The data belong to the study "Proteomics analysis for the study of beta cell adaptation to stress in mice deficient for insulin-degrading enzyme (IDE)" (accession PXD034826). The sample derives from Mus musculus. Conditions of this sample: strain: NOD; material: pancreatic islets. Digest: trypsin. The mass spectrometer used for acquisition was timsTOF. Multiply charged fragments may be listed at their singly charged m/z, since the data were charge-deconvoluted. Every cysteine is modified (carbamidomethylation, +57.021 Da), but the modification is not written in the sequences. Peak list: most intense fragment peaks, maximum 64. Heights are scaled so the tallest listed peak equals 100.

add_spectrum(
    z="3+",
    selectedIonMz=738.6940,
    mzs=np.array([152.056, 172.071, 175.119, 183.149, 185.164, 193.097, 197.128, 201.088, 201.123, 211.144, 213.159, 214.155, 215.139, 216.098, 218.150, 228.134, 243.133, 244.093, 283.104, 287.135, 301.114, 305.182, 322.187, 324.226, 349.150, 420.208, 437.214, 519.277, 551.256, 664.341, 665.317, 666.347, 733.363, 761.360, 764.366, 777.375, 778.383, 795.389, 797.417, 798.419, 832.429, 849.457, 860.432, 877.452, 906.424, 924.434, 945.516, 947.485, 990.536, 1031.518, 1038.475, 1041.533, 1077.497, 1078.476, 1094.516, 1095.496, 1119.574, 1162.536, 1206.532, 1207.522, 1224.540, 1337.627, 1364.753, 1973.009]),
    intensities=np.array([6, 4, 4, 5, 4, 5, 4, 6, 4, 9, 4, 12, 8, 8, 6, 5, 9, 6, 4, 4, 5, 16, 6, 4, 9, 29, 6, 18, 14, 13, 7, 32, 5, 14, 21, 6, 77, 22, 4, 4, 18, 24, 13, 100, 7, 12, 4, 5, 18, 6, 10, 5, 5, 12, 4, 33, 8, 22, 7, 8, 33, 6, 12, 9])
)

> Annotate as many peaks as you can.
877.45 = b8; 778.38 = b7; 1224.54 = y11; 1095.50 = y10; 666.35 = y6; 420.21 = y4; 849.46 = a8; 795.39 = y7; 519.28 = y5; 990.54 = b9; 305.18 = y3; 761.36 = b7-NH3; 551.26 = b5; 860.43 = b8-NH3; 664.34 = b6; 924.43 = y8; 1078.48 = y10-NH3; 1038.48 = y9; 243.13 = int(LE); 215.14 = int(LE-CO); 1207.52 = y11-NH3; 1119.57 = b10; 216.10 = int(NE-CO); 1206.53 = y11-H2O; 906.42 = y8-H2O; 218.15 = y2; 244.09 = int(NE); 777.38 = y7-H2O; 437.21 = b4; 1337.63 = y12; 301.11 = int(EGN); 228.13 = int(NI); 213.16 = int(VL); 201.12 = y2-NH3; 185.16 = int(VL-CO); 172.07 = int(GN); 283.10 = int(EGN-H2O)

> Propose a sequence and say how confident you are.
#1 LGEHNINVLEGNEQ[Deamidated]FVDSAK 0.99